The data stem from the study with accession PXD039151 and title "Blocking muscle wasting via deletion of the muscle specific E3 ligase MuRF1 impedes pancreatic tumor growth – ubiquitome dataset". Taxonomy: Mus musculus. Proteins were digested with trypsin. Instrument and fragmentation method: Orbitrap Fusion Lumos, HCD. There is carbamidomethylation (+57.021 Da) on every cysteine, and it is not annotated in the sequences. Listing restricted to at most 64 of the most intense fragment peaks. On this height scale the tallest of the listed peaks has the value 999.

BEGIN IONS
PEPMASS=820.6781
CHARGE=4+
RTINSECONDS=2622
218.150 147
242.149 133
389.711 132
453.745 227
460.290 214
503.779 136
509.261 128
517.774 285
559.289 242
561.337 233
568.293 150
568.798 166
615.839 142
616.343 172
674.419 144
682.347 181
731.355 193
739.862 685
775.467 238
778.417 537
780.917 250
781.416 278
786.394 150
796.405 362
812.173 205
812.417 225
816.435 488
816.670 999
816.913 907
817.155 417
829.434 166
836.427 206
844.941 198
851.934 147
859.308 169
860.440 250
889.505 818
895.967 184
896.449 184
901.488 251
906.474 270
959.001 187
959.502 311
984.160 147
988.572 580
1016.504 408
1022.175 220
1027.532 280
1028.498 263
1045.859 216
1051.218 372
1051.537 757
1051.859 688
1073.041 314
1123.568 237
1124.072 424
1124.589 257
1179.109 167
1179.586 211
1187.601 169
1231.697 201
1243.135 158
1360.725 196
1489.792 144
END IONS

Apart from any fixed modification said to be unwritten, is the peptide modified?
Yes, this peptide has a diglycine remnant of ubiquitin on K26.

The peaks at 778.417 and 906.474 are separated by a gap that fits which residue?
The residue mass of glutamine (Q) is 128.059, which matches the gap of 128.057.

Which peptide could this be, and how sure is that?
1) KALQEAHQQTLDDLQAEEDKVNTLTK(+114.04)AK (0.98)

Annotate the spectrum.
218.150 is y2+, 242.149 is int. LQ, 389.711 is b7++, 453.745 is b8++, 460.290 is y3+, 509.261 is b9-NH3++, 517.774 is b9++, 559.289 is b10-H2O++, 561.337 is y4+, 568.293 is b10++, 568.798 is b10++ iso1, 615.839 is b11-H2O++, 616.343 is y10++, 674.419 is y5+, 682.347 is b12++, 731.355 is b13-NH3++, 739.862 is b13++, 775.467 is y6+, 778.417 is b7+, 780.917 is y13++, 781.416 is y13++ iso1, 796.405 is b14++, 816.435 is precursor-NH3++++, 836.427 is y14-NH3++, 844.941 is y14++, 851.934 is b15-NH3++, 860.440 is b15++, 889.505 is y7+, 895.967 is b16++, 901.488 is y15++, 906.474 is b8+, 959.001 is y16++, 959.502 is y16++ iso1, 988.572 is y8+, 1016.504 is y17++, 1027.532 is y26+++, 1051.218 is y27+++, 1073.041 is y18++, 1123.568 is y19++, 1124.072 is y19++ iso1, 1179.109 is y20-NH3++, 1187.601 is y20++, 1231.697 is y10+, 1243.135 is y21-NH3++, 1360.725 is y11+, 1489.792 is y12+

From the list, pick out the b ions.
b7, b8, b9, b10, b12, b13, b14, b15 and b16.